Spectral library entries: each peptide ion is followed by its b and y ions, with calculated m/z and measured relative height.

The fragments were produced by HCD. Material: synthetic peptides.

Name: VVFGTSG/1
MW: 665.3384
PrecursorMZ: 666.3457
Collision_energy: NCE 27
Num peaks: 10
163.071 40 y2
199.144 190 b2
264.119 80 y3
321.140 80 y4
346.213 130 b3
403.234 140 b4
468.209 999 y5
504.282 290 b5
567.277 40 y6
591.314 110 b6

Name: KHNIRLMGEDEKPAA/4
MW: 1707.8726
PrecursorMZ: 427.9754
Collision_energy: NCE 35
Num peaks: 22
161.092 169 y2
217.135 39 b5^3
254.829 26 b6^3
258.145 999 y3
266.161 130 b2
315.658 26 y6^2
317.517 13 b8^3
325.198 156 b5^2
380.204 26 b3
381.740 143 b6^2
386.240 363 y4
447.261 143 b7^2
475.771 493 b8^2
515.282 117 y5
516.937 26 b13^3
540.293 156 b9^2
540.616 26 b14^3
597.806 169 b10^2
630.309 104 y6
649.389 13 b5
662.327 130 b11^2
726.375 26 b12^2

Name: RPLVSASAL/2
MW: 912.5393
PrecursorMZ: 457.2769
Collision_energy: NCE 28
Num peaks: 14
132.102 909 y1
203.139 490 y2
254.161 30 b2
277.176 30 b5^2
290.171 60 y3
312.695 30 b6^2
356.211 130 b7^2
367.245 50 b3
391.730 40 b8^2
466.314 290 b4
553.346 130 b5
624.383 330 b6
711.415 739 b7
782.452 999 b8

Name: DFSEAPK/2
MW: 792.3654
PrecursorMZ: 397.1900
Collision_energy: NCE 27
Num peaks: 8
147.113 50 y1
244.166 509 y2
263.103 130 b2
315.203 200 y3
339.676 40 y6^2
444.245 100 y4
531.277 999 y5
678.346 20 y6